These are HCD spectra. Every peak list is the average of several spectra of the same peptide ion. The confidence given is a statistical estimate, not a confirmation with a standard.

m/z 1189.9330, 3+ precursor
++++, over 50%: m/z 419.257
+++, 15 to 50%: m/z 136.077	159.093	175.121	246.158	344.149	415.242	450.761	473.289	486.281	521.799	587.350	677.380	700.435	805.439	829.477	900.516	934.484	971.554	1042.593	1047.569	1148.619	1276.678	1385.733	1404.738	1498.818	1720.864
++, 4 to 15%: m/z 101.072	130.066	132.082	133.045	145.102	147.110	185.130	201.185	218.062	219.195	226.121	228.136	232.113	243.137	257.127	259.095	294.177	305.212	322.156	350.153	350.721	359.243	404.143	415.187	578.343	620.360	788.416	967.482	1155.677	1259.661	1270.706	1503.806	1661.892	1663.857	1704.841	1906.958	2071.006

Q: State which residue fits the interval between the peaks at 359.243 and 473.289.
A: The match is asparagine (N): gap 114.046, residue mass 114.043.

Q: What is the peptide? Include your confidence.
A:
* [iTRAQ8plex]-NPALEAAALDDIYWGC[Carbamidomethyl]VQQTLEQGFNIAR (secure)

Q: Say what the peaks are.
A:
- y1 +R, 175.121
- y2 +A, 246.158
- y3 +I, 359.243
- y4 +N, 473.289
- y5 +F, 620.360
- y6 +G, 677.380
- y7 +Q, 805.439
- y8 +E, 934.484
- y9 +L, 1047.569
- y10 +T, 1148.619
- y11 +Q, 1276.678
- y12 +Q, 1404.738
- y13 +V, 1503.806
- y15 +GC[Carbamidomethyl], 1720.864
- y16 +W, 1906.958
- b1 +[iTRAQ8plex]-N, 419.257
- b3 +PA, 587.350
- b4 +L, 700.435
- b5 +E, 829.477
- b6 +A, 900.516
- b7 +A, 971.554
- b8 +A, 1042.593
- b9 +L, 1155.677
- b10 +D, 1270.706
- b11 +D, 1385.733
- b12 +I, 1498.818
- b13 +Y, 1661.892
- y7-NH3, 788.416
- y11-NH3, 1259.661
- internal-AL, 185.130
- internal-GC[Carbamidomethyl], 218.062
- internal-VQ, 228.136
- internal-LE, 243.137
- internal-QQ, 257.127
- internal-YW-CO, 322.156
- internal-LDD, 344.149
- internal-YW, 350.153
- internal-WGC[Carbamidomethyl], 404.143
- internal-ALDD, 415.187
- Q immonium, 101.072
- C(cam) immonium, 133.045
- Y immonium, 136.077
- W immonium, 159.093
- whole tag, 305.212

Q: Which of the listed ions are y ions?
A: y1, y2, y3, y4, y5, y6, y7, y8, y9, y10, y11, y12, y13, y15 and y16.

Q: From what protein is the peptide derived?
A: 3-ketoacyl-CoA thiolase FadA (fadA, P21151), residues 42 to 70.

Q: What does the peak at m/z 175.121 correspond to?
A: m/z 175.121 is due to y1, that is, the last residue (R), charge 1+.

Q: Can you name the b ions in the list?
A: b1, b3, b4, b5, b6, b7, b8, b9, b10, b11, b12 and b13.